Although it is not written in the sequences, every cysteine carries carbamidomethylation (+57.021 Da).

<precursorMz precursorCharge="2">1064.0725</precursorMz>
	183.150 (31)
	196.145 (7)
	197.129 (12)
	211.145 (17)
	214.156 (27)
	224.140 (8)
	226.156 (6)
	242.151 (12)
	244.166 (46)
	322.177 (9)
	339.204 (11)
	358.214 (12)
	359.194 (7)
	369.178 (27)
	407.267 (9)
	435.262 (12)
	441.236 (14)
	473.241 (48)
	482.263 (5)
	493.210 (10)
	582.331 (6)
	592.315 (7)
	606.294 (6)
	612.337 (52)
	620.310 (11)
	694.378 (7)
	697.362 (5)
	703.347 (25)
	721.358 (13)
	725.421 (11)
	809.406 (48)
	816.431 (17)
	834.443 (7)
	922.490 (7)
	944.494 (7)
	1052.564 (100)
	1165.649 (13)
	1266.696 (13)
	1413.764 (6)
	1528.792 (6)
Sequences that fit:
1) QLPIFDFTIPTELPGVDPK - 99%
PTMs: none | Molecular formula: C101H155N21O29 | Mass error: +0.2 ppm | Matched intensity: 76% | Cleavages seen: 11 of 18 | Residues the ladder does not order: Q1-L2, I4-F5, P10-E12, P14-V16, P18-K19
Annotated peaks: 244.166 y2, 359.194 y3, 612.337 y6, 725.421 y7, 1052.564 y10, 1165.649 y11, 1266.696 y12, 1413.764 y13, 1528.792 y14, 242.151 b2, 339.204 b3, 226.156 y2-H2O, 441.236 y4-NH3, 224.140 b2-H2O, 322.177 b3-NH3, 435.262 b4-NH3, 582.331 b5-NH3, 697.362 b6-NH3, 944.494 b8-H2O, 214.156 a2, 183.150 internal LP-CO, 211.145 internal LP, 358.214 internal PIF, 369.178 internal PGVD, 473.241 internal PIFD, 620.310 internal PIFDF, 721.358 internal PIFDFT

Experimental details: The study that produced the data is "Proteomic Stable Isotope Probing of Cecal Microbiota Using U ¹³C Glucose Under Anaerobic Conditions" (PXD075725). Sample details: organism: mouse cecal microbiota; treatment: 100% U-13C glucose labelling; medium: deoxygenated M9 medium with 0.3 g/L sodium thioglycolate; setting: anaerobic incubation. Enzymatic digestion was performed using trypsin. MS2 spectra: HCD, acquired on Orbitrap Fusion Lumos.